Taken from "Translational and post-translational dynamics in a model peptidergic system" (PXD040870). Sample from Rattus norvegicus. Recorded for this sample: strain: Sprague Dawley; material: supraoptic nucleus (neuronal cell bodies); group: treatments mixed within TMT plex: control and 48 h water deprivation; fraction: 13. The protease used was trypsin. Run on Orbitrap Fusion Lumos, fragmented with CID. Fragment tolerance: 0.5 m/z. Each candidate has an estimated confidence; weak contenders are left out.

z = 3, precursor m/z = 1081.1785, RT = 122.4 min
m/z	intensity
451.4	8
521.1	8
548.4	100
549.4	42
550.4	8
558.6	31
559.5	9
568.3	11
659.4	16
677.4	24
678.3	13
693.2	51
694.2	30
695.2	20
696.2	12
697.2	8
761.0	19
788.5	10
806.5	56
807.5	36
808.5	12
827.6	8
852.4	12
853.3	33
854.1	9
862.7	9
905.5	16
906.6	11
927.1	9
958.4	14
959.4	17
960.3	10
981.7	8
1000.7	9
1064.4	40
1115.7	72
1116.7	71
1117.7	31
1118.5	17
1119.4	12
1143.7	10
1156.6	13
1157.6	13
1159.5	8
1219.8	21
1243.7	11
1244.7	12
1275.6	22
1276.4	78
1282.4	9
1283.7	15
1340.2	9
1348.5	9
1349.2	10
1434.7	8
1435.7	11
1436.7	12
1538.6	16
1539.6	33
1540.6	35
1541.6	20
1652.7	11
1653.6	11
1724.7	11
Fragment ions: 451.4 [y1 +K[TMTpro]]; 548.4 [y2 +P]; 677.4 [y3 +E]; 806.5 [y4 +E]; 905.5 [y5 +V]; 1115.7 [y7 +PL]; 558.6 [y7++]; 1243.7 [y8 +Q]; 1275.6 [y20++]; 521.1 [b4]; 693.2 [b6 +GD]; 958.4 [b9 +PPA]; 1538.6 [b14]; 659.4 [y3-H2O]; 788.5 [y4-H2O]; 549.4 [y2 M+1]; 678.3 [y3 M+1]; 694.2 [b6 M+1]; 807.5 [y4 M+1]; 906.6 [y5 M+1]
Peptide candidates:
  C[Carbamidomethyl]C[Carbamidomethyl]AEGDPPAC[Carbamidomethyl]YGTVLAEFQPLVEEPK[TMTpro] (prob. 0.99)
Formula: C135[13C]7H218N32[15N]2O46S3
Mass error: +1.1 ppm
Share of listed intensity explained: 44%
Protein match: Albumin (Alb, P02770)
Residues: 384-409
Neutral mass: 3240.514 Da